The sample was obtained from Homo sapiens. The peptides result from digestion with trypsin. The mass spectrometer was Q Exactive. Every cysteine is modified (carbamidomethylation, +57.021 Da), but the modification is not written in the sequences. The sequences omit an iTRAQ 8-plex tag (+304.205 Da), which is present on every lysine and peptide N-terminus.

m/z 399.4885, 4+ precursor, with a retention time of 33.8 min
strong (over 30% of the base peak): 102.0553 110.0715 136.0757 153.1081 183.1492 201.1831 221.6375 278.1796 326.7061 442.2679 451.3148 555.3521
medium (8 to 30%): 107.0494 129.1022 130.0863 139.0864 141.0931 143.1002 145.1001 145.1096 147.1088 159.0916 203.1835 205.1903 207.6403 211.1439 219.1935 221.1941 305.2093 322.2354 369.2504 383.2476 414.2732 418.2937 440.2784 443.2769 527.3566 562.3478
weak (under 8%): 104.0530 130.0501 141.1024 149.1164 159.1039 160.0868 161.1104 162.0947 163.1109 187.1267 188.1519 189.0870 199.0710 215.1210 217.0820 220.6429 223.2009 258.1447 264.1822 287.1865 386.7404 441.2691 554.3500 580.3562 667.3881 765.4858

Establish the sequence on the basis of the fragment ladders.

The precursor appears at m/z 399.4885 with charge 4+; its neutral mass is 1593.925 Da.

The y ladder begins at 19.018 (water plus a proton) and is read from the C-terminus:
y1 451.3148: +432.2970 = K(+304.21)
y2 580.3562: +129.0414 = E
y3 667.3881: +87.0319 = S
What is left from the last y ion to MH+: 927.54 = a gap (residues unknown)

b ions in order from the N-terminus, measured from a proton (1.007):
b1 442.2679: +441.2606 = H with the terminal +304.21
b2 555.3521: +113.0842 = L/I
b4 765.4858: +210.1337 = a gap (could be L/I + P, in either order)

The complement of y 667.3881 lies 163.07 from b 765.4858: Y

Combined: HL<210.1337>YSEK. These steps give only the mass of each gap. Each L may be isoleucine.

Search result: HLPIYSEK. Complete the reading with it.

- PI: calculated 210.137, observed 210.1337
Peptide mass: 1593.934 Da (calculated).

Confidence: very strong, 99%
Assignments: b1 = 442.2679, imm. Y = 136.0757, internal LP-CO = 183.1492, b2 = 555.3521, imm. H = 110.0715, y1 = 451.3148, b2++ = 278.1796, b1++ = 221.6375, b3++ = 326.7061, imm. E = 102.0553, internal LP = 211.1439, a1 = 414.2732, intact tag = 305.2093, b4++ = 383.2476, a2 = 527.3566, y2-H2O = 562.3478, y2 = 580.3562, internal SE-H2O = 199.0710, y3 = 667.3881, internal SE-CO = 189.0870, b4 = 765.4858, internal SE = 217.0820